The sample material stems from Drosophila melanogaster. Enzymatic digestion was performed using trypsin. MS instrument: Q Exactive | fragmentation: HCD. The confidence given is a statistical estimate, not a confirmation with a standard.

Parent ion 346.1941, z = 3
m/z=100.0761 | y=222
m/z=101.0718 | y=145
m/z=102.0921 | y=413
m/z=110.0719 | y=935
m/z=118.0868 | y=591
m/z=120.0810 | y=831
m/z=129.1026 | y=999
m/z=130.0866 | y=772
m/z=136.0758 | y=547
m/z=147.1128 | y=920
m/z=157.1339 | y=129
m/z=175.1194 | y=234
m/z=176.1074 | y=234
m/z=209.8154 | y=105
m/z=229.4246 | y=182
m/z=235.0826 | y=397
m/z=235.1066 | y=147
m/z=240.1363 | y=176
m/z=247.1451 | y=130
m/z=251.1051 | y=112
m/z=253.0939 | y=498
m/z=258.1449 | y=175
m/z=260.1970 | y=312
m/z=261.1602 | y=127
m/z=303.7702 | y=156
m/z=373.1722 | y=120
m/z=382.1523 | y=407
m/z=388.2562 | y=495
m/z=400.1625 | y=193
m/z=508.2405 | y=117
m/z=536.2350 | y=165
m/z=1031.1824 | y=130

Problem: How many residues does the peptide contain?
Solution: 9 residues in total.

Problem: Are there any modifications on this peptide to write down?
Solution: The answer is no.

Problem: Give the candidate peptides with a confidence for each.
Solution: KEDYIGALK 99%

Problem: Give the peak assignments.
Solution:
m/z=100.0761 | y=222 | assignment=?
m/z=101.0718 | y=145 | assignment=?
m/z=102.0921 | y=413 | assignment=?
m/z=110.0719 | y=935 | assignment=?
m/z=118.0868 | y=591 | assignment=?
m/z=120.0810 | y=831 | assignment=?
m/z=129.1026 | y=999 | assignment=y1-H2O
m/z=130.0866 | y=772 | assignment=y1-NH3
m/z=136.0758 | y=547 | assignment=imm Y
m/z=147.1128 | y=920 | assignment=y1
m/z=157.1339 | y=129 | assignment=?
m/z=175.1194 | y=234 | assignment=?
m/z=176.1074 | y=234 | assignment=?
m/z=209.8154 | y=105 | assignment=?
m/z=229.4246 | y=182 | assignment=?
m/z=235.0826 | y=397 | assignment=?
m/z=235.1066 | y=147 | assignment=?
m/z=240.1363 | y=176 | assignment=b2-H2O
m/z=247.1451 | y=130 | assignment=?
m/z=251.1051 | y=112 | assignment=?
m/z=253.0939 | y=498 | assignment=?
m/z=258.1449 | y=175 | assignment=b2
m/z=260.1970 | y=312 | assignment=y2
m/z=261.1602 | y=127 | assignment=?
m/z=303.7702 | y=156 | assignment=?
m/z=373.1722 | y=120 | assignment=b3
m/z=382.1523 | y=407 | assignment=?
m/z=388.2562 | y=495 | assignment=y4
m/z=400.1625 | y=193 | assignment=?
m/z=508.2405 | y=117 | assignment=a4
m/z=536.2350 | y=165 | assignment=b4
m/z=1031.1824 | y=130 | assignment=?